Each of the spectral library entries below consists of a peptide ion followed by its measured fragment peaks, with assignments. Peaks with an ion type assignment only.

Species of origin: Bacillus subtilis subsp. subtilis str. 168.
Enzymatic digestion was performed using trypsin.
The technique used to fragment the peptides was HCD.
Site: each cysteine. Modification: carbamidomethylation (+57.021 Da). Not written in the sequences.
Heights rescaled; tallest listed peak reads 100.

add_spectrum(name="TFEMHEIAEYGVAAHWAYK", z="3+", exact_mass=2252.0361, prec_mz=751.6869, peak_list={221.1291: (100, "a2"), 249.1231: (21, "b2"), 267.1089: (15, "internal-HE"), 269.1070: (16, "internal-MH"), 280.1412: (11, "internal-AAH"), 310.1771: (18, "y2"), 378.1689: (13, "b3"), 398.1519: (15, "internal-EMH"), 466.2203: (19, "internal-AAHW"), 567.2946: (42, "y4"), 646.2703: (12, "b5"), 704.3550: (36, "y5"), 775.3128: (47, "b6"), 846.4253: (85, "y7"), 888.3940: (36, "b7"), 959.4217: (45, "b8"), 1002.5073: (49, "y9"), 1088.4678: (58, "b9"), 1165.5670: (16, "y10"), 1308.5615: (36, "b11"), 1478.7263: (14, "y13")})
Confidence in the match: high